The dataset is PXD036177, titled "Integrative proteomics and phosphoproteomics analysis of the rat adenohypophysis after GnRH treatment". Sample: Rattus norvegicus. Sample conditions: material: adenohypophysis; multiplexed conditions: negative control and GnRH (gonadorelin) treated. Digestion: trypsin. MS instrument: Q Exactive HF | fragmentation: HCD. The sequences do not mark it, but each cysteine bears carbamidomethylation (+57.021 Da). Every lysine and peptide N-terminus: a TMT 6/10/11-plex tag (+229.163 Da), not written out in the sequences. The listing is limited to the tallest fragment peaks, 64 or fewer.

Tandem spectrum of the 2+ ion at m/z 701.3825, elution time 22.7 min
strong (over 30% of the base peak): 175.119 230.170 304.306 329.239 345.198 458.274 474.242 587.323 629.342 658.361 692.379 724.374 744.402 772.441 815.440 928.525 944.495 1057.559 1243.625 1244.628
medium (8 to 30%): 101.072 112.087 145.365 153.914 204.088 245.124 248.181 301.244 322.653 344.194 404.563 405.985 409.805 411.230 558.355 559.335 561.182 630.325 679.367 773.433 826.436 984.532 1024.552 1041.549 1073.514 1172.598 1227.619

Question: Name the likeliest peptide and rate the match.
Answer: DELAPAGTGVSR
How sure: almost certain

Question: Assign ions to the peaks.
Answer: 175.119 is y1 +R, 744.402 is y8, 815.440 is y9 +A, 928.525 is y10 +L, 1057.559 is y11 +E, 345.198 is b1 +D, 474.242 is b2 +E, 587.323 is b3 +L, 658.361 is b4 +A, 984.532 is b8, 1041.549 is b9 +G, 245.124 is y2-NH3, 344.194 is y3-NH3, 629.342 is y7-H2O, 630.325 is y7-NH3, 559.335 is a3, 692.379 is prec-H2O^2, 112.087 is imm R-NH3, 230.170 is tag ion

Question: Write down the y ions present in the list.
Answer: y1, y8, y9, y10 and y11.